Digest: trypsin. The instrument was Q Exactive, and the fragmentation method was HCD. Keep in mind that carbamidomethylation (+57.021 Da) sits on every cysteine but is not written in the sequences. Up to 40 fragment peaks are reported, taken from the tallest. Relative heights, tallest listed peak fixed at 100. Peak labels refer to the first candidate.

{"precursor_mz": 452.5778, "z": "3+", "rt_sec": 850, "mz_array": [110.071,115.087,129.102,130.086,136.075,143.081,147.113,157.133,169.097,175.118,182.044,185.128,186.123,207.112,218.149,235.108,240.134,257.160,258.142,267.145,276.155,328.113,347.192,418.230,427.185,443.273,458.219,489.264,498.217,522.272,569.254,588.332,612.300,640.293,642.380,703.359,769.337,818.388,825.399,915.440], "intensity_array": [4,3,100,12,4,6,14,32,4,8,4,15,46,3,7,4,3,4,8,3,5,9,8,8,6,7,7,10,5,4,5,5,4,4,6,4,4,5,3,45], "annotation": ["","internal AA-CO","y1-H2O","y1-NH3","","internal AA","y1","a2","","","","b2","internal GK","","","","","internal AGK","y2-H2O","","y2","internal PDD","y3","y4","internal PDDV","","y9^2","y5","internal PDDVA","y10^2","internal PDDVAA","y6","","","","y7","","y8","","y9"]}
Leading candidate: LAAGKPDDVAAAEK (confidence 99%)
Modified residues: none | Share of listed intensity explained: 84% | Bond coverage: 11 of 13 | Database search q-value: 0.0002 | Stretches of unproven order: L1-A2, A3-G4